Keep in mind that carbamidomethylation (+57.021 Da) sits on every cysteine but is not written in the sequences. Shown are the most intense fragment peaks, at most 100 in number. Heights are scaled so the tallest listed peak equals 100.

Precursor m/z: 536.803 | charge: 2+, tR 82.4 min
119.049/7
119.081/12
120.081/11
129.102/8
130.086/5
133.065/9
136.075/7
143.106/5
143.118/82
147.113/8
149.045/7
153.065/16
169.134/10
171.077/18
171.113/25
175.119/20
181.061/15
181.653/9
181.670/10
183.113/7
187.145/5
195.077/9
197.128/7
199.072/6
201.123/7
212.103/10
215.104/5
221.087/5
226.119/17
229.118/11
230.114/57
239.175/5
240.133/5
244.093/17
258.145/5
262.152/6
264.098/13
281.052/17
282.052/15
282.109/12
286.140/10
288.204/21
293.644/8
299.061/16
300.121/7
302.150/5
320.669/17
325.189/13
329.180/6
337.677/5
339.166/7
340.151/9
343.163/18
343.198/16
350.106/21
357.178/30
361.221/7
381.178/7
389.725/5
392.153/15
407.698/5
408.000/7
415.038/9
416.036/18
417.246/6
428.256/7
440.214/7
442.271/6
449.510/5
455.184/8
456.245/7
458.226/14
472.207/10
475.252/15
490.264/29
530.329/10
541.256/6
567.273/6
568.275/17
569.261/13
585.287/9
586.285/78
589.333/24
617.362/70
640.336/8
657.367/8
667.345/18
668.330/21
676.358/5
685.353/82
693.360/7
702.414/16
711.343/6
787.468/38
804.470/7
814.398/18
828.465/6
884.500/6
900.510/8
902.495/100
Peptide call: AVDGISLELR (confidence 0.99)
Modified residues: none
Chemical formula: C46H81N13O16
Monoisotopic mass: 1071.5924 Da
Matched intensity: 27%
Cleavages seen: 8 of 9
Organism: Mycobacterium tuberculosis
Observed mass: 1071.591 Da
Fragment matches:
143.118  a_2
171.113  b_2
175.119  y_1
258.145  a_3
286.140  b_3
288.204  y_2
343.163  b_4
417.246  y_3
456.245  b_5
530.329  y_4
617.362  y_5
787.468  y_7
902.495  y_8

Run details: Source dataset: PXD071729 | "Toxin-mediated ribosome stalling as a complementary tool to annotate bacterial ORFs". Source species: Mycobacterium tuberculosis H37Rv. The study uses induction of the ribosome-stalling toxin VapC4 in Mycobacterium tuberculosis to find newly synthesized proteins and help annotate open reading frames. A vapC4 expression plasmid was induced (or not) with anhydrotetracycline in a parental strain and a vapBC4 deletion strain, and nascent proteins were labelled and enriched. Proteolytic enzyme: trypsin. Instrument used: Orbitrap Eclipse.